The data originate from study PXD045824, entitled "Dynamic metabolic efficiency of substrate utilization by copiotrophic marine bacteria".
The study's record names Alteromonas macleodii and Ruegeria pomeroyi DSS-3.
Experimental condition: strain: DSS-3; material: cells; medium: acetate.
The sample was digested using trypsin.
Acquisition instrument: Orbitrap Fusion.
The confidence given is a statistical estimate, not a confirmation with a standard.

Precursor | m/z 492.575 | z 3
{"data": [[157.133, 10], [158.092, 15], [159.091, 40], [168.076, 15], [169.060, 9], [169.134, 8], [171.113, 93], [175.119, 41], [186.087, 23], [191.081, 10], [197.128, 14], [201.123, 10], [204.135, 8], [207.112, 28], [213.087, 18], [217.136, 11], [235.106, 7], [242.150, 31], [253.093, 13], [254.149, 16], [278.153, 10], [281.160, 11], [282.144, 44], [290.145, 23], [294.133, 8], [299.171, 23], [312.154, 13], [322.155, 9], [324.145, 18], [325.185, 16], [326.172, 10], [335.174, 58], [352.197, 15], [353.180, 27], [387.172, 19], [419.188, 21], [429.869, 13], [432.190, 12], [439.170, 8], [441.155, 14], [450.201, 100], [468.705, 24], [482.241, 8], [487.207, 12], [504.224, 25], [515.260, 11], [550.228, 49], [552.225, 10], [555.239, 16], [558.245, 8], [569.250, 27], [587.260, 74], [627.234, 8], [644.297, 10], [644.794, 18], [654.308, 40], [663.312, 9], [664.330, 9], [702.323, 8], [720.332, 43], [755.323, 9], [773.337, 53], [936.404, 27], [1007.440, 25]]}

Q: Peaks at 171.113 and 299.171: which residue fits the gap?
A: Between the peaks lies a gap of 128.058, matching glutamine (Q), for which the residue mass is 128.059.

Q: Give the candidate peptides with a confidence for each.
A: GLQGLAYWHN[+0.9840]GMK (almost certain)

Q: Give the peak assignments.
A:
450.201 y4
171.113 b2
587.260 y5
335.174 y3
773.337 y6
282.144 b3-NH3
159.091 immonium W
242.150 int LQ
207.112 int AY-CO
936.404 y7
504.224 y8++
1007.440 y8
468.705 y7++
186.087 int QG
299.171 b3
387.172 y6++
324.145 int WH
644.794 y11-NH3++
158.092 int QG-CO
441.155 int HN[+0.9840]GM
253.093 int HN[+0.9840]
487.207 int YWH
432.190 y4-H2O
281.160 b3-H2O
278.153 y2
294.133 y5++
558.245 int AYWH
439.170 int WHN[+0.9840]
235.106 int AY

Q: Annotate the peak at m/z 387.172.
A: m/z 387.172: y6++, the last 6 residues (WHNGMK), charge 2+.

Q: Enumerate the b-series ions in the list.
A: b2 and b3.